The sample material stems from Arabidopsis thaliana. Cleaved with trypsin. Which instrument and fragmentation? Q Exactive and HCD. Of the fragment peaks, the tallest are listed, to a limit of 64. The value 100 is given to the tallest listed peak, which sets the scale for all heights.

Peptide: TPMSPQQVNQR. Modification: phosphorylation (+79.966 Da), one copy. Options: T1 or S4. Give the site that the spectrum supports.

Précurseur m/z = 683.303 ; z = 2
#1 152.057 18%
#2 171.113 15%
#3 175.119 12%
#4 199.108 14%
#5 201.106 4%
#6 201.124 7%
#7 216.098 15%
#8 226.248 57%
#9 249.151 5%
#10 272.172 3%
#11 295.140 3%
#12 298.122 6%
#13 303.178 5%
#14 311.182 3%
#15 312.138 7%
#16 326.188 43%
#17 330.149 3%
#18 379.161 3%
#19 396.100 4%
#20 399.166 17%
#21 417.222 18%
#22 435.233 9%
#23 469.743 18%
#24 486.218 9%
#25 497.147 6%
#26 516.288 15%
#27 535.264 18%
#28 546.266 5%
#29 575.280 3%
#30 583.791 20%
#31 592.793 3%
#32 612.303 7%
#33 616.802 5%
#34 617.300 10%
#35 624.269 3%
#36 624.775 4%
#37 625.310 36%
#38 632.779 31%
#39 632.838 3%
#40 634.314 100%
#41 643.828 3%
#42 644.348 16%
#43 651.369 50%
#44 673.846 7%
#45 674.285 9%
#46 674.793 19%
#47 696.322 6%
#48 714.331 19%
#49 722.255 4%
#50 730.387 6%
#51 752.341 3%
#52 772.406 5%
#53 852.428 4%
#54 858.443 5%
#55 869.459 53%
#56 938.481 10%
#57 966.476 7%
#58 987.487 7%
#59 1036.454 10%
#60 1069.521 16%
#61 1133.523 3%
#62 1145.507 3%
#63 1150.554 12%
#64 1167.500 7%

The location is S4: TPMS[+79.9663]PQQVNQR. For b2 at 199.108, y10++ at 632.779 and y8 at 1036.454, S4 gives a match and placement on T1 gives none.

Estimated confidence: 99%
Peak annotations: a2 (171.113), y1 (175.119), b2 (199.108), y2 (303.178), b3-H2O (312.138), b3 (330.149), PMS[+79.9663] internal (396.100), b4-H3PO4 (399.166), y3 (417.222), y7++ (435.233), y8-H3PO4++ (469.743), b4 (497.147), y4 (516.288), y9-H3PO4++ (535.264), y10-H3PO4++ (583.791), y10++ (632.779), p-H3PO4++ (634.314), y5 (644.348), p-NH3++ (674.793), b6 (722.255), b7-H3PO4 (752.341), y6 (772.406), y7-NH3 (852.428), y7 (869.459), y8-H3PO4 (938.481), y8 (1036.454), y9-H3PO4 (1069.521), y9 (1167.500)